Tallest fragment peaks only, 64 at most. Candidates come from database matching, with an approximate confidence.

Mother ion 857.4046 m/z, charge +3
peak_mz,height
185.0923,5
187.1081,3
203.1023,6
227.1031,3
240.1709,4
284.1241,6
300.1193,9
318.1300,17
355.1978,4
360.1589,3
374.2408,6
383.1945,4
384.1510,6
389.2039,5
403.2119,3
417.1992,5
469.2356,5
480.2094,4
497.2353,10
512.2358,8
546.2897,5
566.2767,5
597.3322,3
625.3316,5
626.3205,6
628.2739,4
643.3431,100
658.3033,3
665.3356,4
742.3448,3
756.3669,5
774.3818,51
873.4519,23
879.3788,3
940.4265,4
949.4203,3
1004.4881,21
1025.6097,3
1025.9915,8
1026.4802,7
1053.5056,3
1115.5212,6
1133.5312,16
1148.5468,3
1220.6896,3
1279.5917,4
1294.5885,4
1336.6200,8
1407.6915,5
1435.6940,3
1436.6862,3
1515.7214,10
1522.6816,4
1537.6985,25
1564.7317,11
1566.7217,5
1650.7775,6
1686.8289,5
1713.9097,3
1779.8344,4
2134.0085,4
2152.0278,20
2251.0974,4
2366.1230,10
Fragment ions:
374.2408: y3+
546.2897: y5+
643.3431: y6+
774.3818: y7+
873.4519: y8+
1004.4881: y9+
1133.5312: y10+
1515.7214: y14+
203.1023: b2+
318.1300: b3+
417.1992: b4+
1566.7217: b15+
625.3316: y6-H2O+
626.3205: y6-NH3+
756.3669: y7-H2O+
1115.5212: y10-H2O+
185.0923: b2-H2O+
300.1193: b3-H2O+
658.3033: b7-H2O+
389.2039: a4+
227.1031: int PE
284.1241: int PEG
360.1589: int VEM
383.1945: int PEGV
384.1510: int PGDN
497.2353: int PGDNI
512.2358: int PEGVE
Candidate: TTDVTGTIELPEGVEMVMPGDNIK with an aluminium ion in place of three protons (+23.958 Da) (unlocalised) [40%]
Measured neutral mass: 2569.192 Da

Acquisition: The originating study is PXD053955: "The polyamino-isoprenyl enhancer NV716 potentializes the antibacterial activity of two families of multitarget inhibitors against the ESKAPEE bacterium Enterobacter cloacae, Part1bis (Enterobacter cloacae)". organism=Enterobacter cloacae. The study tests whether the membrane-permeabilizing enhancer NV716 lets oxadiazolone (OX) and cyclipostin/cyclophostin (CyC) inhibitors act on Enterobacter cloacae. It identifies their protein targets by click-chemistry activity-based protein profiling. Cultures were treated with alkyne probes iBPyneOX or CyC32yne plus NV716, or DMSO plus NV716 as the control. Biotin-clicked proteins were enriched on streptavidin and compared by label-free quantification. Experimental condition: strain: ATCC 23355; material: cell lysate; extract: streptavidin enrichment of click-labelled proteins. Protease for the digest: trypsin. Acquisition instrument: Q Exactive Plus. Fragment m/z values are singly charged equivalents where a charge could be assigned, and as recorded otherwise.